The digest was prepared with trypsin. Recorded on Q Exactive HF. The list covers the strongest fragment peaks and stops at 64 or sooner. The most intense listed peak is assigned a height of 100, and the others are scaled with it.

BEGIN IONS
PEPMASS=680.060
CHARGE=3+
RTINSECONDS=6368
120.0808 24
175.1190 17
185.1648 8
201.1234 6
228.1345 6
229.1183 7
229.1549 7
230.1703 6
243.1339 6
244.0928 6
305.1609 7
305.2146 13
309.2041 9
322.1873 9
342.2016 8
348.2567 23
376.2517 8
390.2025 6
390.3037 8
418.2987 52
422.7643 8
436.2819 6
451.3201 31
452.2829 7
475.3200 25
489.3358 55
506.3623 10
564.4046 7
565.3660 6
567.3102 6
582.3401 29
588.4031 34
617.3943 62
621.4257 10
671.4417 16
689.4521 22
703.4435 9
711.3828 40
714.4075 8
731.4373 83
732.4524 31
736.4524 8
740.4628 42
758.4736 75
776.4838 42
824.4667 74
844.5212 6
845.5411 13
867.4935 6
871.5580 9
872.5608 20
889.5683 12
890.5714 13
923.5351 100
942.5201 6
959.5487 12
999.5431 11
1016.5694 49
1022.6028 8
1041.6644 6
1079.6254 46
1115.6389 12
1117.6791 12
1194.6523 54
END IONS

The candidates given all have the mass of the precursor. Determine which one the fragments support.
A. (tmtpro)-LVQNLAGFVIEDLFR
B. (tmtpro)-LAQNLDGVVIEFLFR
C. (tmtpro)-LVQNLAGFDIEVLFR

(tmtpro)-LAQNLDGVVIEFLFR, listed as B. b and y ions matched: 4 for A, 17 for B and 4 for C.

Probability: 0.99
Peak annotations:
* 120.08 = imm F
* 175.12 = y1
* 201.12 = LD-CO internal
* 228.13 = NL internal
* 229.12 = LD internal
* 243.13 = IE internal
* 305.16 = y2-NH3
* 305.21 = tag ion
* 322.19 = y2
* 342.20 = VIE internal
* 390.20 = IEF internal
* 390.30 = a1
* 418.30 = b1
* 489.34 = b2
* 582.34 = y4
* 617.39 = b3
* 703.44 = a4
* 711.38 = y5
* 714.41 = b4-NH3
* 731.44 = b4
* 824.47 = y6
* 844.52 = b5
* 923.54 = y7
* 942.52 = b6-NH3
* 959.55 = b6
* 999.54 = b7-NH3
* 1016.57 = b7
* 1022.60 = y8
* 1079.63 = y9
* 1115.64 = b8
* 1194.65 = y10